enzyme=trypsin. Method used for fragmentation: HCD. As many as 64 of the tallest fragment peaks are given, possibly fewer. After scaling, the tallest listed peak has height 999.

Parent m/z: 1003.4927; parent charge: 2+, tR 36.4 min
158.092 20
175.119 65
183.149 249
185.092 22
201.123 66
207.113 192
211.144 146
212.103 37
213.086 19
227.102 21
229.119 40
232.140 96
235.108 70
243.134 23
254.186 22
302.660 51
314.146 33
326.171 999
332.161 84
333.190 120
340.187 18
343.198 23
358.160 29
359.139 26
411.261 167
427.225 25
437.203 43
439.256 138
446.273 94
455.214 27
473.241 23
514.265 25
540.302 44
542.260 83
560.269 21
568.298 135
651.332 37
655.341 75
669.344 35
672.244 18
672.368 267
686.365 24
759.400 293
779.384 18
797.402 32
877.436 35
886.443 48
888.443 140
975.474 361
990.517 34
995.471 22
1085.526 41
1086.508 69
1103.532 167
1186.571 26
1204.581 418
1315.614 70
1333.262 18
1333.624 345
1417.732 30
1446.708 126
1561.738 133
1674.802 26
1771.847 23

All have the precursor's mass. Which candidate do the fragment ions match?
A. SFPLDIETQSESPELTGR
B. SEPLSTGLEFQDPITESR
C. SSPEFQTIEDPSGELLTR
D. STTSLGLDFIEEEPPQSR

A
The counts of b and y ions that match are 17 for A, 2 for B, 1 for C and 1 for D.

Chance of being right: 99%
Fragment ions: 326.171 (internal PLD) | 1204.581 (y11) | 975.474 (y9) | 1333.624 (y12) | 759.400 (y7) | 672.368 (y6) | 183.149 (internal PL-CO) | 207.113 (a2) | 1103.532 (y10) | 211.144 (internal PL) | 888.443 (y8) | 439.256 (internal PLDI) | 568.298 (internal PLDIE) | 1561.738 (y14) | 1446.708 (y13) | 333.190 (y3) | 232.140 (y2) | 446.273 (y4) | 332.161 (b3) | 542.260 (b5-H2O) | 655.341 (b6-H2O) | 235.108 (b2) | 1315.614 (y12-H2O) | 1086.508 (y10-NH3) | 201.123 (internal LD-CO) | 175.119 (y1) | 886.443 (y16++) | 1085.526 (y10-H2O) | 229.119 (internal LD) | 877.436 (y16-H2O++) | 669.344 (internal PLDIET) | 314.146 (b3-H2O) | 358.160 (internal DIE) | 1186.571 (y11-H2O) | 243.134 (internal IE) | 473.241 (internal FPLD) | 185.092 (internal SP) | 227.102 (internal PE) | 560.269 (b5) | 158.092 (y1-NH3) | 340.187 (internal PEL)